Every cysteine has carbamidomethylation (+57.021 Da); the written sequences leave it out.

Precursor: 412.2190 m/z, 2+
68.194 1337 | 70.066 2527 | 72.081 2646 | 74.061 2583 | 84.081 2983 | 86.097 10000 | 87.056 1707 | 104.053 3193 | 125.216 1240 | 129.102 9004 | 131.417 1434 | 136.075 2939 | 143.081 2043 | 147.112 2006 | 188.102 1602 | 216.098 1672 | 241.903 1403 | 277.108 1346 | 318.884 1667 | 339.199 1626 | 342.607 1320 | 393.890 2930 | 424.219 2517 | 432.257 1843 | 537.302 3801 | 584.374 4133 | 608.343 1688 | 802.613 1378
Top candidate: NTAINYK (0.98)
Modified residues: none
Monoisotopic mass: 822.4236 Da
Matched intensity: 57%
Cleavages seen: 4 of 6
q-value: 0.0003
Species: Bacillus atrophaeus
Observed mass: 822.423 Da
Labelled peaks: imm. T at 74.061, imm. K-17 at 84.081, imm. L/I at 86.097, a(1) at 87.056, y(1)-18 at 129.102, imm. Y at 136.075, y(1) at 147.112, a(2) at 188.102, b(2) at 216.098, y(3) at 424.219, y(4) at 537.302, y(5) at 608.343

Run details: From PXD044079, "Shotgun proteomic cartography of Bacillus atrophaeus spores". Taxonomy: Bacillus atrophaeus ATCC 9372. Shotgun proteomics was used to catalogue the proteome of Bacillus atrophaeus spores, a biological indicator used to test decontamination procedures. Four spore protein samples were analysed. Sample details: strain: ATCC 9372; material: spores; extract: SDS-PAGE single band, trypsin digest. Digestion of the proteins employed trypsin. The peptides were measured on Q Exactive HF.